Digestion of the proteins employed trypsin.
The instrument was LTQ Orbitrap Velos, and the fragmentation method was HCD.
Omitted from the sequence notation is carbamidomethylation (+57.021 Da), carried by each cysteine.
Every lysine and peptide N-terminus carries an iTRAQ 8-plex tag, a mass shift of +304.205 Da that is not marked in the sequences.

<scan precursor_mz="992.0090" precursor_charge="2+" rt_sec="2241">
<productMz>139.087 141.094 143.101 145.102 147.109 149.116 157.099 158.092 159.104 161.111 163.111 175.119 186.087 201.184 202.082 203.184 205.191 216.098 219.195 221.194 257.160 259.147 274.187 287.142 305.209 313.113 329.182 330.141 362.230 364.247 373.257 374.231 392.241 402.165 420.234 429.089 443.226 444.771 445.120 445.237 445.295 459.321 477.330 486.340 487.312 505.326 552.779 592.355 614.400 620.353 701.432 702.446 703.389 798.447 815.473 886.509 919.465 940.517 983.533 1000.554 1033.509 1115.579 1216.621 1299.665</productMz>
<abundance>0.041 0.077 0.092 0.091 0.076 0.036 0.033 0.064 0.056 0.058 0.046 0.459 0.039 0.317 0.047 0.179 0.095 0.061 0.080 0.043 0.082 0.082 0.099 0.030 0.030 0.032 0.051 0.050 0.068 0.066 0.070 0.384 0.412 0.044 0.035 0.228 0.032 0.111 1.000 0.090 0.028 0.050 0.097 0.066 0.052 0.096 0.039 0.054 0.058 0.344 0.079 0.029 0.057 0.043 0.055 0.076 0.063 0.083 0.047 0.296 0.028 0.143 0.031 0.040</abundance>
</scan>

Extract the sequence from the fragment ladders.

Neutral precursor mass: 1982.003 Da, from m/z 992.0090 at charge 2+.

For the y series, read from the C-terminus and start from water plus a proton (19.018):
y1 175.119: +156.101 = R
y2 274.187: +99.068 = V
y3 373.257: +99.070 = V
y4 486.340: +113.083 = L/I
y5 614.400: +128.060 = Q
y6 701.432: +87.032 = S
y7 815.473: +114.041 = N
y8 886.509: +71.036 = A
y9 1000.554: +114.045 = N
y10 1115.579: +115.025 = D
y11 1216.621: +101.042 = T
From the end of the y ladder to the whole peptide (MH+): 766.39 = a stretch that the mass alone does not identify

b series read N-terminus first; origin at a proton (1.007):
b1 392.241: +391.234 = S with the terminal +304.21
b2 505.326: +113.085 = L/I
b3 620.353: +115.027 = D

b 620.353 plus y 1216.621 differs from the neutral mass plus two protons by 147.04 = M(+15.99)

For the matched peptide, SLDM(+15.99)TDNANSQLVVR, the calculated mass is 1982.005 Da. Note that the steps do not separate L from I.

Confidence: 99%
Fragment matches:
y1: 175.12
y2: 274.19
y3: 373.26
y4: 486.34
y5: 614.40
y6: 701.43
y7: 815.47
y8: 886.51
y9: 1000.55
y10: 1115.58
y11: 1216.62
b1: 392.24
b2: 505.33
b3: 620.35
y1-NH3: 158.09
y2-NH3: 257.16
y7-NH3: 798.45
y12-CH4SO: 1299.67
b2-H2O: 487.31
b4-CH4SO: 703.39
b6-CH4SO: 919.47
b7-CH4SO: 1033.51
a1: 364.25
a2: 477.33
a3: 592.36
NA internal: 186.09
NS internal: 202.08
SQ internal: 216.10
SQL internal: 329.18
NSQ internal: 330.14
TDNA internal: 402.17
NSQL internal: 443.23
intact tag: 305.21
y6 M+1: 702.45